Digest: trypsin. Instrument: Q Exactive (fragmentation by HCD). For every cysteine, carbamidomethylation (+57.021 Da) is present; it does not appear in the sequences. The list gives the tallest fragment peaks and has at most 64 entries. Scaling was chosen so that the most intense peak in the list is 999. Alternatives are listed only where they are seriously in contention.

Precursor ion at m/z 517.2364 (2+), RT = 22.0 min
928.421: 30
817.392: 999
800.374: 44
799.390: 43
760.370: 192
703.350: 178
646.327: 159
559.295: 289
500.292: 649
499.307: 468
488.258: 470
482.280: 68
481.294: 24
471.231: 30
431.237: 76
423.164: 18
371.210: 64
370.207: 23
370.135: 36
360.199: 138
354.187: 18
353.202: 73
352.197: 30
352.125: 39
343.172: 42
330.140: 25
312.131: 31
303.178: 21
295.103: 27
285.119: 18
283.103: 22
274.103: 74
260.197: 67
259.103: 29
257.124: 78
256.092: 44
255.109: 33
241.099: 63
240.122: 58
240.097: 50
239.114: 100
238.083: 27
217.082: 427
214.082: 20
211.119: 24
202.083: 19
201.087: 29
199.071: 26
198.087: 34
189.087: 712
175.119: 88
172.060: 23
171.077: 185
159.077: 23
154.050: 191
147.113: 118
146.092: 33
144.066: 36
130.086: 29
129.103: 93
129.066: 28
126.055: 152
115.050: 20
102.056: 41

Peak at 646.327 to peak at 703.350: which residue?
The difference is 57.023, which corresponds to glycine (G), residue mass 57.021.

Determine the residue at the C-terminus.
Arginine (R)

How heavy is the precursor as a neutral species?
The neutral mass is 1032.458 Da, from (m/z − 1.00728) × 2.

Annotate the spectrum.
175.12  y1 +R
303.18  y3 +GA
360.20  y4 +G
431.24  y5 +A
488.26  y6 +G
559.30  y7 +A
646.33  y8 +S
703.35  y9 +G
760.37  y10 +G
817.39  y11 +G
217.08  b2 +SE
274.10  b3 +G
343.17  y4-NH3
471.23  y6-NH3
928.42  y12-H2O
199.07  b2-H2O
256.09  b3-H2O
370.14  b5-H2O
189.09  a2
115.05  int(GG)
129.07  int(AG)
159.08  int(SA)
202.08  int(GGS)
257.12  int(AGAG)
259.10  int(GGGS)
102.06  immonium E

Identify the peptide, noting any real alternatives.
SEGGGSAGAGGAR, confident

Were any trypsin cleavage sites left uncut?
No.